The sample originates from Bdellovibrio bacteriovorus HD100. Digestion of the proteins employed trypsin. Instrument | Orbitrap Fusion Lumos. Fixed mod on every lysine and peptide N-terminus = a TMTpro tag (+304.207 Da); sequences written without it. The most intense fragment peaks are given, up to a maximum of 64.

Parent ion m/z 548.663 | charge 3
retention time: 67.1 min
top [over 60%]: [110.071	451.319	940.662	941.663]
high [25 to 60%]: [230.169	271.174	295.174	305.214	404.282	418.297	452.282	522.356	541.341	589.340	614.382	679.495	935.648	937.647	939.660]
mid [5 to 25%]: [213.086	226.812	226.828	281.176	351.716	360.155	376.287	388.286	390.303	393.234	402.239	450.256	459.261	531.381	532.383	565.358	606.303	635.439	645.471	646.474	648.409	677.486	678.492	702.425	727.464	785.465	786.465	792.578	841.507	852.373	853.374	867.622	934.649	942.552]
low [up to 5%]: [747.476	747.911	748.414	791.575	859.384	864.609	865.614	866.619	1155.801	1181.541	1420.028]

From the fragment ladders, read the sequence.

Precursor m/z 548.663, charge 3+, neutral mass 1642.967 Da.

The y series is read from the C-terminus and starts from water plus a proton (19.018):
y1 451.319: +432.301 = K(+304.21)
y2 614.382: +163.063 = Y
y3 727.464: +113.082 = L/I
y4 841.507: +114.043 = N
y5 942.552: +101.045 = T
Subtract the last y ion from the whole peptide (MH+): 701.42 = a gap, left open

b ions read from the N-terminal end; the starting point is a proton (1.007):
b1 452.282: +451.275 = F with the terminal +304.21
b2 589.340: +137.058 = H
b3 702.425: +113.085 = L/I

With a calculated mass of 1642.969 Da, FHLTNIYK is the matched peptide. The steps do not tell L from I, so the letters chosen there are not shown by the ladders.

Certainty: almost certain, 99%
Peak labels: 110.071 -> imm H, 295.174 -> b2++, 305.214 -> tag ion, 351.716 -> b3++, 393.234 -> b4-H2O++, 402.239 -> b4++, 450.256 -> b5-H2O++, 451.319 -> y1, 452.282 -> b1, 459.261 -> b5++, 589.340 -> b2, 614.382 -> y2, 702.425 -> b3, 727.464 -> y3, 785.465 -> b4-H2O, 786.465 -> b4-H2O M+1, 841.507 -> y4, 942.552 -> y5